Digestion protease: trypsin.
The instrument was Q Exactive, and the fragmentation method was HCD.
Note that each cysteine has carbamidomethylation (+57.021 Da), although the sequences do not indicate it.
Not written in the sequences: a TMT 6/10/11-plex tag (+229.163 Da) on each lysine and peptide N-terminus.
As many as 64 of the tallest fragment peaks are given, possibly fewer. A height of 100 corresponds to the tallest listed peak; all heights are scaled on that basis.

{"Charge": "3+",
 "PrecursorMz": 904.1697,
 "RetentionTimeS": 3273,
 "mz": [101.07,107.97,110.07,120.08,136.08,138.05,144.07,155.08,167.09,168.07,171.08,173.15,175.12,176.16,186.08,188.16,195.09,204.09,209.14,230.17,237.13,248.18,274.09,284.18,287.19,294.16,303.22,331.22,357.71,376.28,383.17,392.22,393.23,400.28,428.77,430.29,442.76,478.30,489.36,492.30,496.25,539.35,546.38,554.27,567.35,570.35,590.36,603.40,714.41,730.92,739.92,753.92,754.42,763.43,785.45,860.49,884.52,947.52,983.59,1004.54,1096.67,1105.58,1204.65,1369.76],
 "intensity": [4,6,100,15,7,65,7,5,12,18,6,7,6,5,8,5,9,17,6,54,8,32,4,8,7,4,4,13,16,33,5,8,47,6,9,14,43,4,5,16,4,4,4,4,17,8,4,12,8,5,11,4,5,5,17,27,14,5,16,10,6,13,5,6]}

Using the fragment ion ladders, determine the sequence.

The neutral mass is 2709.487 Da for the 3+ precursor at m/z 904.1697.

y series, C-terminal residue first, counted from water plus a proton (19.018):
y1 376.28: +357.26 = K(+229.16)
y2 489.36: +113.08 = L/I
y3 546.38: +57.02 = G
y4 603.40: +57.02 = G
y5 763.43: +160.03 = C(+57.02)
y6 860.49: +97.06 = P
y7 947.52: +87.03 = S
y8 1004.54: +57.02 = G
y9 1105.58: +101.04 = T
y10 1204.65: +99.07 = V
From the final y ion to the whole peptide (MH+): 1505.84 = a gap (residues unknown)

b-ion ladder, read starting at the N-terminus, from a single proton (1.007):
b1 331.22: +330.21 = T with the terminal +229.16
b2 430.29: +99.07 = V
b3 567.35: +137.06 = H
b4 714.41: +147.06 = F
b5 785.45: +71.04 = A
b6 884.52: +99.07 = V
b7 983.59: +99.07 = V
b8 1096.67: +113.08 = L/I
b 1369.76: +273.09 = a gap (residues unknown)

Across the two ladders, b 1369.76 to the complement of y 1204.65: 137.09 = H

What the steps support is TVHFAVVL[gap 273.09]HVTGSPCGGLK; they leave the rest open. Read L as L or I.

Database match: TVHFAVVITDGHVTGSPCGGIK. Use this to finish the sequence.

TDG accounts for the 273.09 gap (calc. 273.096).
The whole peptide comes to 2709.468 Da, against 2709.487 measured.

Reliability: 90%
Labelled peaks:
m/z 110.07: immonium H
m/z 120.08: immonium F
m/z 167.09: int(GH-CO)
m/z 195.09: int(GH)
m/z 209.14: int(VH-CO)
m/z 230.17: whole tag
m/z 237.13: int(VH)
m/z 284.18: b3^2+
m/z 294.16: int(GHV)
m/z 303.22: a1
m/z 331.22: b1
m/z 357.71: b4^2+
m/z 376.28: y1
m/z 393.23: b5^2+
m/z 430.29: b2
m/z 442.76: b6^2+
m/z 489.36: y2
m/z 492.30: b7^2+
m/z 539.35: a3
m/z 546.38: y3
m/z 567.35: b3
m/z 590.36: b9-H2O^2+
m/z 603.40: y4
m/z 714.41: b4
m/z 753.92: b12^2+
m/z 754.42: b12^2+ iso1
m/z 763.43: y5
m/z 785.45: b5
m/z 860.49: y6
m/z 884.52: b6
m/z 947.52: y7
m/z 983.59: b7
m/z 1004.54: y8
m/z 1096.67: b8
m/z 1105.58: y9
m/z 1204.65: y10
m/z 1369.76: b11